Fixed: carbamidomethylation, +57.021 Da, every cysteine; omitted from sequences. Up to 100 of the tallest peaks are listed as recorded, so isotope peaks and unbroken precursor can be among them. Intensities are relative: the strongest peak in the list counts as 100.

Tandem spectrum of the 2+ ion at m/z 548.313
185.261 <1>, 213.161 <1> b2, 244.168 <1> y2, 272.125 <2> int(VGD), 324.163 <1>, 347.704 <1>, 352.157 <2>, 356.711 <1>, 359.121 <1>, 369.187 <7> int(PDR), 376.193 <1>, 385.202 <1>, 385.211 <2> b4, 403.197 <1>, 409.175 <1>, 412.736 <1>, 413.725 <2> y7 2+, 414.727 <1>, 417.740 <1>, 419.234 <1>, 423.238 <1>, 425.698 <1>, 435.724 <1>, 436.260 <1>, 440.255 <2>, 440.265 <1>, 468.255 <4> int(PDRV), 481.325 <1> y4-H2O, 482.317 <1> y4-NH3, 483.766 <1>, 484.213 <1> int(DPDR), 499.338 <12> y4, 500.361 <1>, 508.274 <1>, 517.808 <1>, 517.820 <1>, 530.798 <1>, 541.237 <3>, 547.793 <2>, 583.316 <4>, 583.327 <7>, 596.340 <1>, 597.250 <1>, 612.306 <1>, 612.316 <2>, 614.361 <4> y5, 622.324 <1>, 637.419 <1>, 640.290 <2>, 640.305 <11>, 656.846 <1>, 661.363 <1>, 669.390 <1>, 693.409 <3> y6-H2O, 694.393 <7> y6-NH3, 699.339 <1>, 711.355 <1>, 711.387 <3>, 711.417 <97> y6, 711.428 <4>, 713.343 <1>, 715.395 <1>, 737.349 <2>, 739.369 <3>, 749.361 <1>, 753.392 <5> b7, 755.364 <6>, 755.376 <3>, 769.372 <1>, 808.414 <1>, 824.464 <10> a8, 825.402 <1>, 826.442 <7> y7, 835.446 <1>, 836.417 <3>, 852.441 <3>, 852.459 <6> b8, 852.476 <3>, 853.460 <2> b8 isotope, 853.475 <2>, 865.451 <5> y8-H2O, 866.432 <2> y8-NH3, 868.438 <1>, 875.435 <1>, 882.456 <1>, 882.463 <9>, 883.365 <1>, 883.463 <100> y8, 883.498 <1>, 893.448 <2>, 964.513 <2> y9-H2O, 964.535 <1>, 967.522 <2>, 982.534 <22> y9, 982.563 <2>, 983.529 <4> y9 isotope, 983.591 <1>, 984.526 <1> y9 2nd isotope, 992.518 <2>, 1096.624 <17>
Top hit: LVGDPDRVPK
P(correct): 99%
Modified residues: none; Elemental formula: C48H82N14O15; Calculated monoisotopic mass: 1094.6084 Da; Intensity explained: 68%; Order not shown by the fragments: P9-K10

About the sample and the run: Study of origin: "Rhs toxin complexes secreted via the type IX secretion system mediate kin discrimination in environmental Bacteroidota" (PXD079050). Derived from Chryseobacterium nematophagum. The sample: material: culture supernatant (secreted proteins); time: overnight culture; extract: TCA precipitation. Digestion: trypsin. MS used: timsTOF HT.